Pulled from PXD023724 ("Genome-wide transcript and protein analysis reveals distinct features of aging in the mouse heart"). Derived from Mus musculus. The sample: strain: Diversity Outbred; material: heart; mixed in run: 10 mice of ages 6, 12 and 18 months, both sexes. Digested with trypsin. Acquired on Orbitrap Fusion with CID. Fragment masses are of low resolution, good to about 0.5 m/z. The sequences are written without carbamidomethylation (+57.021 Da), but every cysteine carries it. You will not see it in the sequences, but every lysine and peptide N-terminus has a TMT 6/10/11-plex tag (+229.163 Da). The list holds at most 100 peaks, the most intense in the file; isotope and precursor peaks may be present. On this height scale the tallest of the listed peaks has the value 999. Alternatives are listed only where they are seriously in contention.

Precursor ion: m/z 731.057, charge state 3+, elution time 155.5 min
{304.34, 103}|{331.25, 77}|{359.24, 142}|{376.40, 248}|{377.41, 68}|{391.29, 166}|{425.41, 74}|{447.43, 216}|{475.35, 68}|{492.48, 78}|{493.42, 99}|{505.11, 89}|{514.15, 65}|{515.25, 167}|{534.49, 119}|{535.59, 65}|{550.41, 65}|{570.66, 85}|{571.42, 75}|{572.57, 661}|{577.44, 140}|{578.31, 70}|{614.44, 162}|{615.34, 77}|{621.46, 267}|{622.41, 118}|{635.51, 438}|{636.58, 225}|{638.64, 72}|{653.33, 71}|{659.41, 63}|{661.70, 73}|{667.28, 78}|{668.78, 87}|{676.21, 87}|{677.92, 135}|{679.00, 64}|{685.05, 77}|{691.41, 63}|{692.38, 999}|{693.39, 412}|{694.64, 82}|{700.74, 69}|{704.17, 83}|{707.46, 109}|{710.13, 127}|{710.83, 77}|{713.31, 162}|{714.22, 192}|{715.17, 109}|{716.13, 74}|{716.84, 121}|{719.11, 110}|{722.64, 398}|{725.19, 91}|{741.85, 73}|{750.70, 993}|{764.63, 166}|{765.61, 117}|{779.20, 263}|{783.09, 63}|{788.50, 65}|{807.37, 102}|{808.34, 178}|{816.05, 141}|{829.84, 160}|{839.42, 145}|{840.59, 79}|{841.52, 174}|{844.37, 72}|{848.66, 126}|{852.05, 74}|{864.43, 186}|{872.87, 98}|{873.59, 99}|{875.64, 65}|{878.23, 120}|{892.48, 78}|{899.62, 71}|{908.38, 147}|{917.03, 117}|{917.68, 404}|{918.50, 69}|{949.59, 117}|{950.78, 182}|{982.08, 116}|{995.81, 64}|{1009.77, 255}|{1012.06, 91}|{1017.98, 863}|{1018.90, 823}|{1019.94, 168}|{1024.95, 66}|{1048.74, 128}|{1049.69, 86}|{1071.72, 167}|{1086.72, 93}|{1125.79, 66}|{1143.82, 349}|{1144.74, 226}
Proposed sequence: EFADSLGVPFLETSAK and a sodium ion in place of a proton (+21.982 Da), position not fixed by the fragments, fairly high, 90%
Protein's organism: Mus musculus
Interpreted peaks: [(376.40, "y1"), (447.43, "y2"), (534.49, "y3"), (635.51, "y4"), (899.62, "y6"), (1143.82, "y8"), (572.57, "y8²⁺"), (750.70, "y12²⁺"), (808.34, "y13²⁺"), (917.03, "y15²⁺"), (359.24, "b1"), (577.44, "b3"), (692.38, "b4"), (892.48, "b6"), (949.59, "b7"), (1048.74, "b8"), (779.20, "b12²⁺"), (694.64, "b11-H2O²⁺"), (331.25, "a1"), (725.19, "prec-H2O³⁺"), (377.41, "y1+i"), (578.31, "b3+i"), (636.58, "y4+i"), (693.39, "b4+i"), (1049.69, "b8+i"), (1144.74, "y8+i")]